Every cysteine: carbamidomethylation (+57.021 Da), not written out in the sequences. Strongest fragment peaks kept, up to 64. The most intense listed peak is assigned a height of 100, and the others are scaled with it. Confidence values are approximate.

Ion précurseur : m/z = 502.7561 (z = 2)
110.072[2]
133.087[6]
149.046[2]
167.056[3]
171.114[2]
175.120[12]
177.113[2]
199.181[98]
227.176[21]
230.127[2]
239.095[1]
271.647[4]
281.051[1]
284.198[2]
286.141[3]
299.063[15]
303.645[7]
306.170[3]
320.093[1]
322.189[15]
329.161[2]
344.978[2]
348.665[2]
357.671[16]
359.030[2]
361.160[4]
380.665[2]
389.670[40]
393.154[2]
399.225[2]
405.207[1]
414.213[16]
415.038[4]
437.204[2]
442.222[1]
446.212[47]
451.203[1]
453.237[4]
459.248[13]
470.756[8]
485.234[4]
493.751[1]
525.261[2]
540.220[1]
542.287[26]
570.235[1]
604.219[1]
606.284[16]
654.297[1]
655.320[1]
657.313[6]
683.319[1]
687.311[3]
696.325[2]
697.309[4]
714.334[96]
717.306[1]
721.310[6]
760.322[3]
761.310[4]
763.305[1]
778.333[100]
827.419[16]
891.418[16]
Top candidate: LLGDM[Oxidation]HFR
Confidence in the match: 0.99
Alternatives: n/a
Molecular formula: C44H69N13O12S
Precursor mass error: +6.7 ppm
Explained intensity: 89%
Bond coverage: 7 of 7
Residues the ladder does not order: none
What each peak is:
| m/z | ion |
|---|---|
| 110.07 | Imm-H |
| 171.11 | LG internal |
| 175.12 | y1 |
| 199.18 | a2 |
| 227.18 | b2 |
| 271.65 | y4-CH4SO++ |
| 284.20 | b3 |
| 286.14 | LGD internal |
| 303.65 | y4++ |
| 320.09 | GDM[Oxidation] internal |
| 322.19 | y2 |
| 329.16 | y5-CH4SO++ |
| 357.67 | y6-CH4SO++ |
| 361.16 | y5++ |
| 380.67 | y6-H2O++ |
| 389.67 | y6++ |
| 399.23 | b4 |
| 414.21 | y7-CH4SO++ |
| 437.20 | y7-H2O++ |
| 442.22 | y3-NH3 |
| 446.21 | y7++ |
| 459.25 | y3 |
| 470.76 | precursor-CH4SO++ |
| 493.75 | precursor-H2O++ |
| 542.29 | y4-CH4SO |
| 606.28 | y4 |
| 657.31 | y5-CH4SO |
| 683.32 | b6 |
| 714.33 | y6-CH4SO |
| 721.31 | y5 |
| 760.32 | y6-H2O |
| 761.31 | y6-NH3 |
| 778.33 | y6 |
| 827.42 | y7-CH4SO |
| 891.42 | y7 |

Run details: The sample was taken from Homo sapiens. Fragmentation | HCD.